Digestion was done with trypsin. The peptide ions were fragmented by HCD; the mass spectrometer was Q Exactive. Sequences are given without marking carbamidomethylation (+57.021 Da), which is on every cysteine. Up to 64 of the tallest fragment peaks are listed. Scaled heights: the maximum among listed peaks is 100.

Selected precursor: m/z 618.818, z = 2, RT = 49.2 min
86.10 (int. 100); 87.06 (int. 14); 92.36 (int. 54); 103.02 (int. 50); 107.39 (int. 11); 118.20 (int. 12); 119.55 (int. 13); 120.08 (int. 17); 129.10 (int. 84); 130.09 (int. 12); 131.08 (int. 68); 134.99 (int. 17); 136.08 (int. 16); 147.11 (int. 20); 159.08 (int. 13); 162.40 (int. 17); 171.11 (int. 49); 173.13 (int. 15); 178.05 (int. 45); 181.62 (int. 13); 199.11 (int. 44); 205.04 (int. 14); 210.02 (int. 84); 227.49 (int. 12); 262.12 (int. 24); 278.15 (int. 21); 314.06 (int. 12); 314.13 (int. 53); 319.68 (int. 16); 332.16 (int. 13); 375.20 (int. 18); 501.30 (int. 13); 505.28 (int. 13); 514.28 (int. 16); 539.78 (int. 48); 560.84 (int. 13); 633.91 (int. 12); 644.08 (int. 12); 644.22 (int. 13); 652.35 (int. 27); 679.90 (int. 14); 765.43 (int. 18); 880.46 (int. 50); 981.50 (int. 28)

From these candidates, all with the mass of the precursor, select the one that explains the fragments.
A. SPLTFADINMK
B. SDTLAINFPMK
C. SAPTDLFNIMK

Final answer: C, SAPTDLFNIMK.

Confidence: 0.99
Peak annotations: 147.11 = y1; 278.15 = y2; 505.28 = y4; 652.35 = y5; 765.43 = y6; 880.46 = y7; 981.50 = y8; 539.78 = y9^2+; 159.08 = b2; 129.10 = y1-18; 130.09 = y1-17; 131.08 = a2; 314.13 = int(PTD); 375.20 = int(LFN); 86.10 = immonium L/I; 87.06 = immonium N; 120.08 = immonium F